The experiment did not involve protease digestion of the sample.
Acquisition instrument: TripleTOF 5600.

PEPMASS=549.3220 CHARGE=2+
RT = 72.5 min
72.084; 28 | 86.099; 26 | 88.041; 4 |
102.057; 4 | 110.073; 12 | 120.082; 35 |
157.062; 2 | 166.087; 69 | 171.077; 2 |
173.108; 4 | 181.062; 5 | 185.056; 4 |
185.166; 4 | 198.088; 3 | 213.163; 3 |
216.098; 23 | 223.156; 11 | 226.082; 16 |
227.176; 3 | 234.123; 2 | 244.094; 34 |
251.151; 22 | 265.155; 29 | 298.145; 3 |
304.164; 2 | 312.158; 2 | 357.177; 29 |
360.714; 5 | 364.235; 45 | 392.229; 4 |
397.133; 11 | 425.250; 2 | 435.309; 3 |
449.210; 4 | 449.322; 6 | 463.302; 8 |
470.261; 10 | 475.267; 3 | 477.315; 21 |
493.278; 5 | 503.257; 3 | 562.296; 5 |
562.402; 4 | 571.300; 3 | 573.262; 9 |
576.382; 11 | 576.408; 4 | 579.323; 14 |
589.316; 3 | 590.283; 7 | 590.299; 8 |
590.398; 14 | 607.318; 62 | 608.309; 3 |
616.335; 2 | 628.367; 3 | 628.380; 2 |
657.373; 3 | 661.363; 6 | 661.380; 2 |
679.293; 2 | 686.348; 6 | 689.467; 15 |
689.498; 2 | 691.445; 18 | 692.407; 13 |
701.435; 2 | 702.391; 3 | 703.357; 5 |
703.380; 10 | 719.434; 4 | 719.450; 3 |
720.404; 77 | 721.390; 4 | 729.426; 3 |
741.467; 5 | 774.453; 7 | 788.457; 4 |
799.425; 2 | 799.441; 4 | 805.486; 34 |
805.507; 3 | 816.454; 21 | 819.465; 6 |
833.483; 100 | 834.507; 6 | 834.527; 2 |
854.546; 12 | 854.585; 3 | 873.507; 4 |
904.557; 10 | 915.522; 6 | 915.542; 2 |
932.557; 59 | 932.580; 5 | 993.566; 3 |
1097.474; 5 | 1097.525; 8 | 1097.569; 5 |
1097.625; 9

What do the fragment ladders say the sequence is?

In neutral form, the 2+ precursor at m/z 549.3220 has a mass of 1096.629 Da.

y ions: C-terminus first, starting mass water plus a proton (19.018):
y1 166.087: +147.069 = F
y2 265.155: +99.068 = V
y? 628.380: +363.225 = unidentified residues
y? 741.467: +113.087 = L/I
y? 854.546: +113.079 = L/I
Difference between MH+ and the last y ion: 243.09 = maybe D + Q, or E + N, or G + W; order not shown

The b ions, taken from the N-terminus, build up from a proton (1.007):
b2 244.094: +243.087 = maybe D + Q, or E + N, or G + W; order not shown
b3 357.177: +113.083 = L/I
b4 470.261: +113.084 = L/I
b5 607.318: +137.057 = H
b6 720.404: +113.086 = L/I
b7 833.483: +113.079 = L/I
b8 932.557: +99.074 = V
The gap from the last b ion to the whole peptide (MH+, less water) is 147.07, which corresponds to F

That gives {243.087}LLHLLVF; these steps do not settle the rest. L = Leu or Ile.

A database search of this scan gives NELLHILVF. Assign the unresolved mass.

NE accounts for the 243.087 gap (calc. 243.086).
The whole peptide comes to 1096.628 Da, against 1096.629 measured.

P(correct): 0.99
Ion assignments:
166.09	y1+
265.16	y2+
628.38	y5+
741.47	y6+
854.55	y7+
244.09	b2+
357.18	b3+
470.26	b4+
607.32	b5+
304.16	b5++
720.40	b6+
833.48	b7+
932.56	b8+
226.08	b2-H2O+
590.30	b5-NH3+
702.39	b6-H2O+
703.38	b6-NH3+
816.45	b7-NH3+
915.52	b8-NH3+
216.10	a2+
579.32	a5+
692.41	a6+
904.56	a8+
223.16	int(LH-CO)
227.18	int(LL)
251.15	int(LH)
364.24	int(LLH)
463.30	int(HILV)
477.32	int(LLHI)
493.28	int(ELLH)
110.07	H immonium
120.08	F immonium